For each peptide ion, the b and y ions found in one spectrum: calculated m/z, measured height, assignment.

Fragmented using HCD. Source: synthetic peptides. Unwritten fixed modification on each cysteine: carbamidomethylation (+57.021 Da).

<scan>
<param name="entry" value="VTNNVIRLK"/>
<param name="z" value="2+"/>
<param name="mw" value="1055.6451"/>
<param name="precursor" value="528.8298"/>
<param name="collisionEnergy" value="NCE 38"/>
<productMz>147.113 201.123 260.197 314.729 315.166 371.750 416.298 428.772 429.209 479.296 528.278 529.382 628.450 742.493 797.463 856.536 957.584</productMz>
<rel_int>0.190 0.280 0.080 0.020 0.020 0.030 0.280 0.090 0.100 0.150 0.040 0.810 0.460 0.670 0.060 1.000 0.480</rel_int>
<label>"y1" "b2" "y2" "y5++" "b3" "y6++" "y3" "y7++" "b4" "y8++" "b5" "y4" "y5" "y6" "b7" "y7" "y8"</label>
</scan>

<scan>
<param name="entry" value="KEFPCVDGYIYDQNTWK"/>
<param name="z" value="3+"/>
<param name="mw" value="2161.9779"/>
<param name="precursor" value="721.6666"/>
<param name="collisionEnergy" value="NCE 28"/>
<productMz>147.113 258.145 331.652 333.192 405.213 434.240 467.210 477.719 502.266 534.261 548.283 548.742 662.297 676.341 761.365 791.368 876.392 933.413 954.432 1067.516 1096.477 1209.561 1230.579 1287.600 1402.627</productMz>
<rel_int>0.170 0.080 0.030 0.100 0.160 0.090 0.030 0.090 0.040 0.040 0.090 0.050 0.080 0.180 0.090 0.480 0.080 0.340 1.000 0.240 0.580 0.180 0.020 0.030 0.030</rel_int>
<label>"y1" "b2" "b5++" "y2" "b3" "y3" "b8++" "y7++" "b4" "y8++" "y4" "b9++" "b5" "y5" "b6" "y6" "b7" "b8" "y7" "y8" "b9" "b10" "y9" "y10" "y11"</label>
</scan>

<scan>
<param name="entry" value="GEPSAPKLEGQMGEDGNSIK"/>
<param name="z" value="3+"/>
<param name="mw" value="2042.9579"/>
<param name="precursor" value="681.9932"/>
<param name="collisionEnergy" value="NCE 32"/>
<productMz>147.113 187.071 260.197 284.124 347.229 390.716 442.193 475.716 518.293 613.298 633.320 753.367 762.363 801.893 819.384 837.412 880.928 929.454 950.425 1078.483 1094.548 1135.505 1264.547 1377.631</productMz>
<rel_int>0.170 0.360 0.080 0.030 0.070 0.020 0.020 0.080 0.280 0.030 0.250 0.030 0.180 0.750 1.000 0.350 0.500 0.670 0.450 0.060 0.030 0.170 0.120 0.080</rel_int>
<label>"y1" "b2" "y2" "b3" "y3" "b8++" "b5" "y9++" "y5" "b12++" "y6" "y14++" "y7" "y15++" "y8" "y16++" "y17++" "y18++" "y9" "y10" "b11" "y11" "y12" "y13"</label>
</scan>

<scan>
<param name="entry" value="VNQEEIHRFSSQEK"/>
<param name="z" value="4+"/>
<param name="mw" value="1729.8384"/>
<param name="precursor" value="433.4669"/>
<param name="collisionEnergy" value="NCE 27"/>
<productMz>147.113 214.119 340.174 377.868 441.227 463.897 491.246 506.583 509.757 544.597 566.299 578.278 630.820 695.341 725.346 759.371</productMz>
<rel_int>0.159 0.111 0.016 0.127 0.222 0.016 0.032 0.143 0.778 0.873 0.333 0.032 0.587 1.000 0.079 0.063</rel_int>
<label>"y1" "b2" "y8+++" "y9+++" "y7++" "y11+++" "y4" "y12+++" "y8++" "y13+++" "y9++" "y5" "y10++" "y11++" "y6" "y12++"</label>
</scan>

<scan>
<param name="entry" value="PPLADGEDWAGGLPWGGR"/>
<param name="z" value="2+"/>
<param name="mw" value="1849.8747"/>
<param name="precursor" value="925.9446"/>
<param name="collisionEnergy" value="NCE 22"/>
<productMz>175.119 289.162 308.197 379.234 494.261 572.294 680.325 795.352 799.421 828.892 870.458 877.418 1052.468 1056.537 1171.564 1279.595 1357.628 1472.655 1543.692 1656.776</productMz>
<rel_int>0.050 0.050 0.050 0.150 0.850 0.750 0.150 0.950 0.250 0.050 0.300 1.000 0.200 0.900 0.150 0.450 0.750 0.250 0.200 0.050</rel_int>
<label>"y1" "y3" "b3" "b4" "b5" "y5" "b7" "b8" "y8" "y16++" "y9" "y17++" "b10" "y10" "y11" "b13" "y13" "y14" "y15" "y16"</label>
</scan>

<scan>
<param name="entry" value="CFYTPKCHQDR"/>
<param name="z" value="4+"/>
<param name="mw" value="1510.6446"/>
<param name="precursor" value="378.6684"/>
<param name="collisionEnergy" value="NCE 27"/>
<productMz>175.119 209.606 278.135 290.146 308.106 314.152 347.835 358.151 402.189 418.204 422.198 451.212 470.725 521.248 555.263 602.780 715.294 843.389 940.442</productMz>
<rel_int>0.150 0.010 0.020 0.100 0.080 0.190 0.100 0.080 0.070 0.220 0.200 0.040 1.000 0.310 0.110 0.060 0.220 0.060 0.030</rel_int>
<label>"y1" "y3++" "y4++" "y2" "b2" "y7+++" "y8+++" "y5++" "y9+++" "y3" "y6++" "y10+++" "y7++" "y8++" "y4" "y9++" "y5" "y6" "y7"</label>
</scan>

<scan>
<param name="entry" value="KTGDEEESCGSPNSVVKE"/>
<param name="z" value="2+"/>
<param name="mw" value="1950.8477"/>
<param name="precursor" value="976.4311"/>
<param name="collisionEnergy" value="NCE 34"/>
<productMz>148.060 230.150 276.155 287.171 375.224 402.198 474.292 531.241 561.324 590.725 639.251 660.284 675.367 696.273 739.789 772.420 789.326 859.452 876.358 912.384 916.473 1036.389 1076.504 1093.410 1163.536 1180.442 1292.579 1391.538 1478.570 1577.638</productMz>
<rel_int>0.014 0.058 1.000 0.029 0.319 0.203 0.058 0.043 0.101 0.043 0.014 0.116 0.029 0.029 0.203 0.304 0.261 0.043 0.101 0.145 0.072 0.087 0.072 0.087 0.116 0.565 0.058 0.029 0.029 0.029</rel_int>
<label>"y1" "b2" "y2" "b3" "y3" "b4" "y4" "b5" "y5" "b11++" "b12++" "b6" "y6" "b13++" "b14++" "y7" "b7" "y8" "b8" "y17++" "y9" "b9" "y10" "b10" "y11" "b11" "y12" "b13" "b14" "b15"</label>
</scan>

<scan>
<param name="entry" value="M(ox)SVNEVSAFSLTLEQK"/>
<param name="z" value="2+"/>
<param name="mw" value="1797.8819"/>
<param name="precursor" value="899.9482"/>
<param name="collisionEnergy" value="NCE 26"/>
<productMz>147.113 235.075 275.171 334.143 404.214 448.186 517.298 577.229 618.346 676.297 731.430 763.329 782.914 818.462 834.366 965.530 981.435 1036.567 1068.467 1123.599 1222.668 1351.710 1465.753 1564.822 1651.854</productMz>
<rel_int>0.030 0.290 0.080 0.460 0.110 0.110 0.130 0.260 0.200 0.130 0.100 0.030 0.010 0.290 0.020 0.310 0.040 0.260 0.020 1.000 0.420 0.180 0.460 0.060 0.030</rel_int>
<label>"y1" "b2" "y2" "b3" "y3" "b4" "y4" "b5" "y5" "b6" "y6" "b7" "y14++" "y7" "b8" "y8" "b9" "y9" "b10" "y10" "y11" "y12" "y13" "y14" "y15"</label>
</scan>

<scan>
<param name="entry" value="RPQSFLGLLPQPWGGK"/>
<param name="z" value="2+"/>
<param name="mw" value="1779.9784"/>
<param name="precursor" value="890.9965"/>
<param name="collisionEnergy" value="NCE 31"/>
<productMz>147.113 204.134 261.156 447.235 450.259 506.801 544.288 616.320 667.883 672.346 729.404 769.399 786.426 882.483 899.510 995.567 1012.594 1052.589 1237.705 1520.837</productMz>
<rel_int>0.060 0.090 0.300 0.060 0.020 0.010 1.000 0.020 0.020 0.020 0.030 0.450 0.040 0.300 0.230 0.040 0.770 0.020 0.580 0.030</rel_int>
<label>"y1" "y2" "y3" "y4" "b8++" "b9++" "y5" "b5" "b12++" "y6" "b6" "y7" "b7" "y8" "b8" "y9" "b9" "y10" "b11" "b13"</label>
</scan>

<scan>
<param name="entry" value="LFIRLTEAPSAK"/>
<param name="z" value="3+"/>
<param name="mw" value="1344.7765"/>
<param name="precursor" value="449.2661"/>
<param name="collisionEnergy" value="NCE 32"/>
<productMz>147.113 201.621 218.150 261.160 305.182 402.235 473.272 486.777 530.345 543.319 602.314 616.854 643.429 703.362 744.477 816.446 873.519 944.556</productMz>
<rel_int>0.190 0.040 0.160 0.090 0.070 0.300 0.130 0.080 0.040 1.000 0.050 0.980 0.010 0.030 0.010 0.030 0.050 0.020</rel_int>
<label>"y1" "y4++" "y2" "b2" "y3" "y4" "y5" "y9++" "b4" "y10++" "y6" "y11++" "b5" "y7" "b6" "y8" "b7" "b8"</label>
</scan>